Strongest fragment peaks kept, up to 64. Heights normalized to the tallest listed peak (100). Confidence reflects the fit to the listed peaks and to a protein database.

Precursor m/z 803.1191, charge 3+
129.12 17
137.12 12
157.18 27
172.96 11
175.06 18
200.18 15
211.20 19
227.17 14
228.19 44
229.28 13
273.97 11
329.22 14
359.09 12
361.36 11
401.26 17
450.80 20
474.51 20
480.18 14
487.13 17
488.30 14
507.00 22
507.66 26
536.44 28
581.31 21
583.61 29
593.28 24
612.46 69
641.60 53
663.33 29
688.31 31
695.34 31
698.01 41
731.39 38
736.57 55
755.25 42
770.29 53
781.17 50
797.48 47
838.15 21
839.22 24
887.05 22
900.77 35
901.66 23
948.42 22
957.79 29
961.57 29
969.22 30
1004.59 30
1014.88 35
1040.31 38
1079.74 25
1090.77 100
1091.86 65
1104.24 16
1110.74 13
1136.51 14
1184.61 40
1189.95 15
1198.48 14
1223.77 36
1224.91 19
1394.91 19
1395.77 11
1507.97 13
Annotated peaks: 157.18 is y1-H2O | 175.06 is y1 | 200.18 is a2 | 211.20 is b2-NH3 | 228.19 is b2 | 329.22 is b3 | 401.26 is y7²⁺ | 450.80 is y8²⁺ | 487.13 is b5 or y4 | 507.66 is y9²⁺ | 536.44 is b10²⁺ | 593.28 is b11²⁺ | 612.46 is y11²⁺ | 641.60 is b12²⁺ | 698.01 is b13²⁺ | 770.29 is y21³⁺ | 797.48 is precursor-H2O³⁺ | 900.77 is y8 | 901.66 is y8 iso1 | 1004.59 is y18²⁺ | 1040.31 is y19²⁺ | 1090.77 is y20²⁺ | 1184.61 is b11 | 1223.77 is y11 | 1224.91 is y11 iso1 | 1394.91 is b13 | 1395.77 is b13 iso1 | 1507.97 is b14
Rank 1: VQTASGQRQDLPILVAKDNVVR (confidence 0.99)
Elemental formula: C103H179N33O33 | Precursor error: +0.5 ppm | Explained intensity: 51% | Bond coverage: 11 of 21 | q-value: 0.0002 | From protein: Neurocan core protein (Ncan, P55066) | Species: Mus musculus | Precursor neutral mass: 2406.335 Da

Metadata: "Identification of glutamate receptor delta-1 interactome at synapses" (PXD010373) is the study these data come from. Material from Mus musculus was analysed. Sample conditions: strain: Swiss; material: brain synaptic membrane fraction; time: postnatal day 15; extract: immunoprecipitation, on-bead tryptic digest. The peptides result from digestion with trypsin. Run on Orbitrap Fusion Lumos, fragmented with HCD. Fragment m/z values are accurate only to about 0.5.